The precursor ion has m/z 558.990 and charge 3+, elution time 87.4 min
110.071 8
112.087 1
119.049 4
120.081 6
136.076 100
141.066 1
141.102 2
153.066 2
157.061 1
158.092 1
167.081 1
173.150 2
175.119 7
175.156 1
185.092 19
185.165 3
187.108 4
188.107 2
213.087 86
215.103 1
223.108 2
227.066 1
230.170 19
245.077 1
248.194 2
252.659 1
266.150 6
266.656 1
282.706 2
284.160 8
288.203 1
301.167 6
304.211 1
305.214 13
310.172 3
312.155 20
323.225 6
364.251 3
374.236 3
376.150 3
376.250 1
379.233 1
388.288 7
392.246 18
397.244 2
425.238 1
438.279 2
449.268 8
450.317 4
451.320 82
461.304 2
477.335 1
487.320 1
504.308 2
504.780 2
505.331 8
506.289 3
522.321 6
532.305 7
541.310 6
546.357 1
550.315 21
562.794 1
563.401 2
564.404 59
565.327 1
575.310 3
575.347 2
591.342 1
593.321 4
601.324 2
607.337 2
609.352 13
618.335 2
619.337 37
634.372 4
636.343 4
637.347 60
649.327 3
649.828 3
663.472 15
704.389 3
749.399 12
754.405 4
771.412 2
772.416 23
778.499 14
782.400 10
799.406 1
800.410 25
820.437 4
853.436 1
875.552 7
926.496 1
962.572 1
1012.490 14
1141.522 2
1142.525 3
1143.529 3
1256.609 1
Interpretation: (+304.21)-SGTSYPDVLK(+304.21) - firm, 99%
Modifications: a TMTpro tag on the N-terminus and a TMTpro tag on K10 | Chemical formula: C63[13C]14H125N13[15N]4O23 | Matched intensity: 75% | Bonds covered: 9 of 9 | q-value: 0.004 | Organism: Bos taurus | Measured neutral mass: 1673.948 Da | Specificity: one end was not made by the enzyme
Fragment matches:
* 451.32 = y1
* 564.40 = y2
* 282.71 = y2^2+
* 663.47 = y3
* 778.50 = y4
* 875.55 = y5
* 438.28 = y5^2+
* 392.25 = b1
* 449.27 = b2
* 550.32 = b3
* 637.35 = b4
* 800.41 = b5
* 1012.49 = b7
* 532.31 = b3-H2O
* 619.34 = b4-H2O
* 782.40 = b5-H2O
* 364.25 = a1
* 522.32 = a3
* 609.35 = a4
* 772.42 = a5
* 185.09 = internal-PD-CO
* 187.11 = internal-DV-CO
* 213.09 = internal-PD
* 215.10 = internal-DV
* 312.16 = internal-PDV
* 376.15 = internal-YPD
* 425.24 = internal-PDVL
* 136.08 = imm. Y
* 305.21 = whole tag

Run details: The sample is from Homo sapiens. The digestion used trypsin. MS instrument: Orbitrap Exploris 480 | fragmentation: HCD.